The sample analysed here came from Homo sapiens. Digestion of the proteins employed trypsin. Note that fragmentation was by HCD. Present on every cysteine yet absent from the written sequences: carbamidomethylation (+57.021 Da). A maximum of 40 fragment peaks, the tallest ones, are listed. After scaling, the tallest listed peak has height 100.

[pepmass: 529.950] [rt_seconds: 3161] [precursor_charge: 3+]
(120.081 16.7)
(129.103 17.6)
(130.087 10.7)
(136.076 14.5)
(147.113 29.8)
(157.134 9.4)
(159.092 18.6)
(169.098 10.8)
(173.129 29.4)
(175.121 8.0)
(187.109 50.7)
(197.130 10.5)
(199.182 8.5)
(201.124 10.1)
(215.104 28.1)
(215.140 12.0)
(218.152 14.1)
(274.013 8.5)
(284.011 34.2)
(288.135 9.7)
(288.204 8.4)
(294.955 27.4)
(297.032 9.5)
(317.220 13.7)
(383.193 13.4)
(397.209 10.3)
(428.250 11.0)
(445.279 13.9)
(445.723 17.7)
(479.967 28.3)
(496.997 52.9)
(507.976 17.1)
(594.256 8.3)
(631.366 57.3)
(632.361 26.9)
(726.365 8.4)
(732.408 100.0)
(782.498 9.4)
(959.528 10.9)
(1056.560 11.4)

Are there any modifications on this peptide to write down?
No reportable modification.

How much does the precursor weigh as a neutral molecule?
1586.828 Da, from (m/z − 1.00728) × 3.

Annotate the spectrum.
147.113 y1 +K; 218.152 y2 +A; 317.220 y3 +V; 445.279 y4 +Q; 631.366 y5 +W; 732.408 y6 +T; 959.528 y9 +GGL; 215.104 b2 +VD; 129.103 y1-H2O; 130.087 y1-NH3; 201.124 y2-NH3; 428.250 y4-NH3; 1056.560 y10-H2O; 383.193 b4-H2O; 187.109 a2; 197.130 int. LT-H2O; 215.140 int. LT; 288.135 int. TW; 159.092 Imm-W

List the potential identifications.
VDVSLDGGLTWQVAK (prob. 0.90)

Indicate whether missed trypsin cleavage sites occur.
There are none.

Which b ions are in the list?
b2.